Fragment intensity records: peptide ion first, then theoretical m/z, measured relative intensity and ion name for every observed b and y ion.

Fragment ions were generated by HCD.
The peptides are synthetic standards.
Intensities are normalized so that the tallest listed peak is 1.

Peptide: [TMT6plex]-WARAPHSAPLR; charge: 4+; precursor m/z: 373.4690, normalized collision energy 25
175.119  0.190 = y(1)+
193.132  0.270 = y(3)++
228.650  0.020 = y(4)++
272.166  0.010 = y(5)++
288.203  0.080 = y(2)+
316.850  0.470 = b(6)+++
322.198  0.070 = b(3)++
345.861  0.350 = b(7)+++
357.716  0.080 = b(4)++
369.540  0.100 = b(8)+++
385.256  1.000 = y(3)+
406.242  0.400 = b(5)++
416.250  0.020 = b(1)+
439.586  0.020 = b(10)+++
456.293  0.180 = y(4)+
474.772  0.570 = b(6)++
487.287  0.020 = b(2)+
518.288  0.110 = b(7)++
543.325  0.320 = y(5)+
553.806  0.090 = b(8)++
811.478  0.010 = b(5)+

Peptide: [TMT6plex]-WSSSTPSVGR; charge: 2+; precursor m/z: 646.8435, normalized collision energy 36
175.119  1.000 = y(1)+
232.140  0.230 = y(2)+
331.209  0.120 = y(3)+
416.250  0.880 = b(1)+
418.241  0.050 = y(4)+
503.282  0.380 = b(2)+
515.294  0.550 = y(5)+
590.314  0.240 = b(3)+
616.341  0.190 = y(6)+
677.346  0.410 = b(4)+
703.373  0.200 = y(7)+
778.393  0.880 = b(5)+
790.405  0.320 = y(8)+
877.437  0.940 = y(9)+
962.478  0.330 = b(7)+
1061.547  0.100 = b(8)+
1118.568  0.210 = b(9)+

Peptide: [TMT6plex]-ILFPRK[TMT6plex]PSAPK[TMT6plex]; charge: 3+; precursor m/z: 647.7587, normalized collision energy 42
316.202  0.090 = y(4)++
343.254  1.000 = b(1)+
376.276  0.600 = y(1)+
456.338  0.690 = b(2)+
473.328  0.910 = y(2)+
543.358  0.130 = y(6)++
544.366  0.140 = y(3)+
603.407  0.520 = b(3)+
607.413  0.060 = b(6)++
631.398  0.100 = y(4)+
669.935  0.180 = y(8)++
699.455  0.160 = b(8)++
728.450  0.480 = y(5)+
743.469  0.160 = y(9)++
800.011  0.340 = y(10)++
856.561  0.340 = b(5)+
1085.708  0.060 = y(6)+